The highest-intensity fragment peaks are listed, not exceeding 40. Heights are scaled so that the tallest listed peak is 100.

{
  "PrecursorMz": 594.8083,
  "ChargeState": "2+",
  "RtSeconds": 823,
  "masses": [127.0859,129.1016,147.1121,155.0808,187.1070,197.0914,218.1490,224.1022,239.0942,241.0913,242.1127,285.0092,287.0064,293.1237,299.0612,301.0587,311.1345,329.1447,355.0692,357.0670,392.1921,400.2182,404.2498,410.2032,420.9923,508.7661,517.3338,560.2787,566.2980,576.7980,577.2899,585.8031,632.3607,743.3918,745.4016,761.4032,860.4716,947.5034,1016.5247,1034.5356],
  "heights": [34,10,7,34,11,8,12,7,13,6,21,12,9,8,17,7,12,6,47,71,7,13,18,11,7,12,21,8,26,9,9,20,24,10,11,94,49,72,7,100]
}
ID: GPSSVEDIK(cm)AK (prob. 75%)
Observed mass: 1187.602 Da
Ion assignments: 1034.54 is y9+, 761.40 is y6+, 947.50 is y8+, 860.47 is y7+, 155.08 is b2+, 127.09 is a2+, 566.30 is y10++, 632.36 is y5+, 517.33 is y4+, 242.11 is b3+, 585.80 is prec-H2O++, 404.25 is y3+, 311.13 is b4-H2O+, 218.15 is y2+, 508.77 is y9-H2O++, 410.20 is b5-H2O+, 187.11 is internal SV, 743.39 is y6-H2O+, 129.10 is y1-H2O+, 147.11 is y1+, 1016.52 is y9-H2O+, 224.10 is b3-H2O+, 329.14 is b4+

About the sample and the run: Sample from Homo sapiens. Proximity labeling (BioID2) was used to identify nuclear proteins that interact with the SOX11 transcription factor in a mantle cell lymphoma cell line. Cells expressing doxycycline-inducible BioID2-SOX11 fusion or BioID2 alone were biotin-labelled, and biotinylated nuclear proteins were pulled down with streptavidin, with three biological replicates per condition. Experimental condition: strain: JVM2; material: nuclear protein extract; genotype: BioID2-SOX11 fusion; treatment: doxycycline 0.1 ug/mL and biotin 50 uM; time: 24 h; extract: streptavidin pull-down of biotinylated proteins. Enzyme: trypsin. Acquisition: HCD on Orbitrap Fusion Lumos.